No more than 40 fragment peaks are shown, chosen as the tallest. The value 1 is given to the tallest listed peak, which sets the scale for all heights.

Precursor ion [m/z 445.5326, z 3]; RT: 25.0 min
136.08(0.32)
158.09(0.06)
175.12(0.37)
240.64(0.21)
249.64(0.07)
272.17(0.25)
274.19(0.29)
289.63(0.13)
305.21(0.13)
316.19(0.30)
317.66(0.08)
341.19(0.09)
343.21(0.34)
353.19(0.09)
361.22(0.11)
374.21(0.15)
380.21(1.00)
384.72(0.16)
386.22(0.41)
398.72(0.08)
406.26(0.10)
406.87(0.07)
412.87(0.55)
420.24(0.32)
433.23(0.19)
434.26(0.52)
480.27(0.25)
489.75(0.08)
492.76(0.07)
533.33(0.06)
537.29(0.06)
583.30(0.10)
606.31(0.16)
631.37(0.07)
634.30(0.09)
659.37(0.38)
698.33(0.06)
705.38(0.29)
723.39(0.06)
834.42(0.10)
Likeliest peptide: (+304.21)-EVS(+79.97)GHS(+79.97)VR
Reliability: 99%
Modified residues: a TMTpro tag on the N-terminus, phosphorylation on S3 and phosphorylation on S6 | Molecular formula: C43[13C]7H86N14[15N]2O22P2 | Theoretical neutral mass: 1333.5753 Da | Matched intensity: 43% | Source protein: SAFB-like transcription modulator (SLTM, Q9NWH9) | Protein's organism: Homo sapiens | Measured neutral mass: 1333.576 Da | Order not shown by the fragments: S3-G4, H5-S6
What each peak is:
y1-NH3: 158.09
y1: 175.12
y4-H3PO4²⁺: 240.64
y2: 274.19
y4²⁺: 289.63
intact tag: 305.21
y3-H3PO4: 343.21
b5-H3PO4²⁺: 398.72
a1: 406.26
precursor-H3PO4³⁺: 412.87
b1: 434.26
y4-H3PO4: 480.27
b2: 533.33
y5-H3PO4: 537.29
b4-H3PO4: 659.37

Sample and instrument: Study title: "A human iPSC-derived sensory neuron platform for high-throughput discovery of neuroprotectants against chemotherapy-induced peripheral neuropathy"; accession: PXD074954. This sample is of Homo sapiens origin. Recorded for this sample: run type: fraction series; extract: Fe-NTA phosphopeptide enrichment; fraction: 17. Enzyme: trypsin. Peptides were fragmented with HCD and the spectra were recorded on Orbitrap Ascend.